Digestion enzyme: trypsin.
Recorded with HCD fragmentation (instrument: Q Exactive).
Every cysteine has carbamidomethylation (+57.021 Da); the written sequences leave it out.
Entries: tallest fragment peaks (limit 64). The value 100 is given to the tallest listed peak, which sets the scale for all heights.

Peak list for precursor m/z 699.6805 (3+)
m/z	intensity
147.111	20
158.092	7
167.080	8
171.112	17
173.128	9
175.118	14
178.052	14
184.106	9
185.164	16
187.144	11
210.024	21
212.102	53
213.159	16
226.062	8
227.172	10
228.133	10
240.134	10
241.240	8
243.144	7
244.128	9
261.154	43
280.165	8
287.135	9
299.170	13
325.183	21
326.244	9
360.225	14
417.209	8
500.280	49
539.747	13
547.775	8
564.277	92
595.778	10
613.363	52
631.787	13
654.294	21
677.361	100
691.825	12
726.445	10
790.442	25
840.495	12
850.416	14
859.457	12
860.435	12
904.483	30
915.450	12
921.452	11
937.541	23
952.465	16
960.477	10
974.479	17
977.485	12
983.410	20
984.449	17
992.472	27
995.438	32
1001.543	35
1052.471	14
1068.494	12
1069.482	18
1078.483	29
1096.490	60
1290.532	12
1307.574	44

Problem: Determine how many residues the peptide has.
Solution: Its length is 19 residues.

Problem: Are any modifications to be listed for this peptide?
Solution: Yes, oxidation on M16.

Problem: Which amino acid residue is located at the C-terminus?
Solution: Lysine, K.

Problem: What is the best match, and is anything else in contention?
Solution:
1) IGQTVEHDDTPNILGM[Oxidation]VNK - confident

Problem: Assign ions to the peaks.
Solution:
147.111 y1
171.112 b2
184.106 internal PN-CO
212.102 internal PN
227.172 internal IL
228.133 internal NI
243.144 y2-H2O
244.128 y2-NH3
261.154 y2
287.135 internal GQT
299.170 b3
325.183 internal PNI
360.225 y3
500.280 y5-CH4SO
539.747 b10-H2O++
564.277 y5
613.363 y6-CH4SO
654.294 b12++
677.361 y6
726.445 y7-CH4SO
790.442 y7
904.483 y8
937.541 y9-CH4SO
960.477 y18-CH4SO++
992.472 y18++
995.438 b9
1001.543 y9
1068.494 a10
1078.483 b10-H2O
1096.490 b10
1307.574 b12

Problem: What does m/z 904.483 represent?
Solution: The ion y8 gives the peak at m/z 904.483; it corresponds to the last 8 residues (NILGMVNK), charge 1+.